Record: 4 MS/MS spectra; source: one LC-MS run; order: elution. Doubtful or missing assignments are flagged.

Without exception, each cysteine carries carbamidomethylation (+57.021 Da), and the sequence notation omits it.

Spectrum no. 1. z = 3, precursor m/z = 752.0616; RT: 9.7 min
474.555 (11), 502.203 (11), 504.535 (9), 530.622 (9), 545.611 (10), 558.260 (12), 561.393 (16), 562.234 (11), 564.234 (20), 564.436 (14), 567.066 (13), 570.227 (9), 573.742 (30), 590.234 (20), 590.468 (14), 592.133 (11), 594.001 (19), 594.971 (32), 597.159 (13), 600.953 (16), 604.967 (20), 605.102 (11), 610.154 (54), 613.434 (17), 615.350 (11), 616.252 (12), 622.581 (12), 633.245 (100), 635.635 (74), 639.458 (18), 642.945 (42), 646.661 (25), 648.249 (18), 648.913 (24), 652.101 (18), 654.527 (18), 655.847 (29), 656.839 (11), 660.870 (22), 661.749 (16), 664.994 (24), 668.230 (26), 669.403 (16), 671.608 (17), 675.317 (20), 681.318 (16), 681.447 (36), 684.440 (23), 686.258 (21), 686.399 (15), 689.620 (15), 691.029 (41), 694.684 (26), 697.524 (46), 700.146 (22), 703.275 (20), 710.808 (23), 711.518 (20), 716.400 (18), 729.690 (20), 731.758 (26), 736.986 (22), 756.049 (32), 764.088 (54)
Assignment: unidentified

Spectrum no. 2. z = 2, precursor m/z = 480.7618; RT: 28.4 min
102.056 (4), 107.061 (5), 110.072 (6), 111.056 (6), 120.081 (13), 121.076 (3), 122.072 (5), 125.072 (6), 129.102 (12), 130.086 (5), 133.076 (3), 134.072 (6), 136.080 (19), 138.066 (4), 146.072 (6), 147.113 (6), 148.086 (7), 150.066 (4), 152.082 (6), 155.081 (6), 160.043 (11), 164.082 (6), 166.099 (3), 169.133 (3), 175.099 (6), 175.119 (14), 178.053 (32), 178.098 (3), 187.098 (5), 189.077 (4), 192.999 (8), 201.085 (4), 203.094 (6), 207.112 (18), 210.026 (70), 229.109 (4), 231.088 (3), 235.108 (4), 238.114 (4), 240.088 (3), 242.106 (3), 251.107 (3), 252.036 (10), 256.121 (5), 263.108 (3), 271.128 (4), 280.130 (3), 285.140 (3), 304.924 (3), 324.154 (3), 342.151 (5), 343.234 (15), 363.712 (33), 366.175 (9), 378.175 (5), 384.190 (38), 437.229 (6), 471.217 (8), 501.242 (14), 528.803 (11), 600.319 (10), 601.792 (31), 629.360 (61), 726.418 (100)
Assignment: FSPGTQPVK [toss-up]
Fragment annotation:
102.056 4 none
107.061 5 none
110.072 6 none
111.056 6 none
120.081 13 imm. F
121.076 3 none
122.072 5 none
125.072 6 none
129.102 12 y1-H2O
130.086 5 y1-NH3
133.076 3 none
134.072 6 none
136.080 19 none
138.066 4 none
146.072 6 none
147.113 6 y1
148.086 7 none
150.066 4 none
152.082 6 none
155.081 6 none
160.043 11 none
164.082 6 none
166.099 3 none
169.133 3 none
175.099 6 none
175.119 14 none
178.053 32 none
178.098 3 none
187.098 5 none
189.077 4 none
192.999 8 none
201.085 4 none
203.094 6 none
207.112 18 a2
210.026 70 none
229.109 4 none
231.088 3 none
235.108 4 b2
238.114 4 none
240.088 3 none
242.106 3 none
251.107 3 none
252.036 10 none
256.121 5 none
263.108 3 none
271.128 4 none
280.130 3 none
285.140 3 none
304.924 3 none
324.154 3 none
342.151 5 none
343.234 15 y3
363.712 33 y7²⁺
366.175 9 none
378.175 5 none
384.190 38 int(PGTQ)
437.229 6 none
471.217 8 none
501.242 14 none
528.803 11 none
600.319 10 none
601.792 31 none
629.360 61 y6
726.418 100 y7

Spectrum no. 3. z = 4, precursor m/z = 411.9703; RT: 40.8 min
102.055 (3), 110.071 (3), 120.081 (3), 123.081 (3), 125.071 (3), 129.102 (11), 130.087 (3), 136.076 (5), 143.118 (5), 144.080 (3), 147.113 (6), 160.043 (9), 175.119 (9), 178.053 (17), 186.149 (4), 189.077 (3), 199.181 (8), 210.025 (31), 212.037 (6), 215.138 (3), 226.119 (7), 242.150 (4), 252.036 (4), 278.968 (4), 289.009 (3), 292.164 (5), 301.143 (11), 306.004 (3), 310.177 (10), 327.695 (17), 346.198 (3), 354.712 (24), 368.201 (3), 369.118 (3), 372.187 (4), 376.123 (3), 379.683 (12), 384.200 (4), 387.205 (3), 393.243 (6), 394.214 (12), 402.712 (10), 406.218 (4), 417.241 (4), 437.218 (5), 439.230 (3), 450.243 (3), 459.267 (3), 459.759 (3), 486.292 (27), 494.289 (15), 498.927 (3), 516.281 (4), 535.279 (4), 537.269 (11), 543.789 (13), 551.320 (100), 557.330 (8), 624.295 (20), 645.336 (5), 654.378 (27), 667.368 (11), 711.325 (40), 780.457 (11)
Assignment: LLEGEDAHLTQYKK [likely]
Fragment annotation:
102.055 3 imm. E
110.071 3 imm. H
120.081 3 none
123.081 3 none
125.071 3 none
129.102 11 y1-H2O
130.087 3 y1-NH3
136.076 5 imm. Y
143.118 5 none
144.080 3 none
147.113 6 y1
160.043 9 none
175.119 9 none
178.053 17 none
186.149 4 none
189.077 3 none
199.181 8 a2
210.025 31 none
212.037 6 none
215.138 3 none
226.119 7 none
242.150 4 none
252.036 4 none
278.968 4 none
289.009 3 none
292.164 5 none
301.143 11 none
306.004 3 none
310.177 10 none
327.695 17 none
346.198 3 none
354.712 24 none
368.201 3 none
369.118 3 none
372.187 4 none
376.123 3 none
379.683 12 none
384.200 4 none
387.205 3 none
393.243 6 none
394.214 12 none
402.712 10 none
406.218 4 none
417.241 4 none
437.218 5 none
439.230 3 none
450.243 3 none
459.267 3 y7²⁺
459.759 3 none
486.292 27 none
494.289 15 none
498.927 3 none
516.281 4 none
535.279 4 none
537.269 11 none
543.789 13 y9-NH3²⁺
551.320 100 none
557.330 8 none
624.295 20 none
645.336 5 y11²⁺
654.378 27 none
667.368 11 y5
711.325 40 none
780.457 11 y6

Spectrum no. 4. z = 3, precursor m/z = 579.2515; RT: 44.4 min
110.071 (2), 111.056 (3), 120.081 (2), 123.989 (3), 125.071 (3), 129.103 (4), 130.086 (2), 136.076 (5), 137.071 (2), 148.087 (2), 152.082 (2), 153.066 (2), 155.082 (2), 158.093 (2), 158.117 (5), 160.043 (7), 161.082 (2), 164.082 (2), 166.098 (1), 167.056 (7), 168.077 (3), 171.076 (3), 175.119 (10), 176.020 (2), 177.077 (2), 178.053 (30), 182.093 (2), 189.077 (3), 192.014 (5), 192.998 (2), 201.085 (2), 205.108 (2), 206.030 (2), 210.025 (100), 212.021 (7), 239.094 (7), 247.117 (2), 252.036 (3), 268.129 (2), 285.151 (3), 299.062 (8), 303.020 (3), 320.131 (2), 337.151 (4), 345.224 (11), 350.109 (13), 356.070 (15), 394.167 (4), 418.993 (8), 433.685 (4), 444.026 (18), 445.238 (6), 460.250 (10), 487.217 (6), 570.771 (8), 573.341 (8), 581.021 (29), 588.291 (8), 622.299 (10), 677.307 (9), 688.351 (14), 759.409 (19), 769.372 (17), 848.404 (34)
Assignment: no peptide assigned

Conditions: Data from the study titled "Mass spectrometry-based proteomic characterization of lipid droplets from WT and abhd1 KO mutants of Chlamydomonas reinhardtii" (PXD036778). The sample comes from Chlamydomonas reinhardtii. Lipid droplets were isolated from nitrogen-starved Chlamydomonas reinhardtii wild type and two abhd1 insertional knockout mutants. Label-free proteomics compares the LD protein composition between the mutants and wild type, with three replicates each. Recorded for this sample: material: isolated lipid droplets; treatment: nitrogen starvation; genotype: wild type. Enzymatic digestion was performed using trypsin. For these measurements the instrument was Q Exactive HF.